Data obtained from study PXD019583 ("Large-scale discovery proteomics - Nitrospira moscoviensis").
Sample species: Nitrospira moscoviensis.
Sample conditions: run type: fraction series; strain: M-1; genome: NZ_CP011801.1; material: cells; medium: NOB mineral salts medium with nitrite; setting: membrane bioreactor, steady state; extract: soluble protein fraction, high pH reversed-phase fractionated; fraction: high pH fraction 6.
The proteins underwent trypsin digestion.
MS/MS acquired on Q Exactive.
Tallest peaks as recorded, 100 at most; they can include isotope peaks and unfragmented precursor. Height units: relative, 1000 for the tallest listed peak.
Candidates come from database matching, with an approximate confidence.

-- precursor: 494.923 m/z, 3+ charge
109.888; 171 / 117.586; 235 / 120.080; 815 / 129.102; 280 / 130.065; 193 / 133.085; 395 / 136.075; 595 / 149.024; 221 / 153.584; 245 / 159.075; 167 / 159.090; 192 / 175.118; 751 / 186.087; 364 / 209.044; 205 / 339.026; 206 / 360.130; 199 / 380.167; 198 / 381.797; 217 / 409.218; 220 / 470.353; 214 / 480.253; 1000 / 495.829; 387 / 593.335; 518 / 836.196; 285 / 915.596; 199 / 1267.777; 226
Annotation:
ion	m/z
y1	175.118
y3	409.218
y4	480.253
y5	593.335
b2	186.087
immonium F	120.080
immonium Y	136.075
Best match: ANVEFESLIAAYR
Match probability: 0.90
Modifications: none
Chemical formula: C67H103N17O21
Explained intensity: 49%
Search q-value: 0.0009
Protein: Sirohydrochlorin cobaltochelatase (cbiX, A0A0K2GAX3)
Residues: 17-29
Taxon: Nitrospira moscoviensis
Residues whose order the peaks leave open: A1-N2, V3-L8, A11-Y12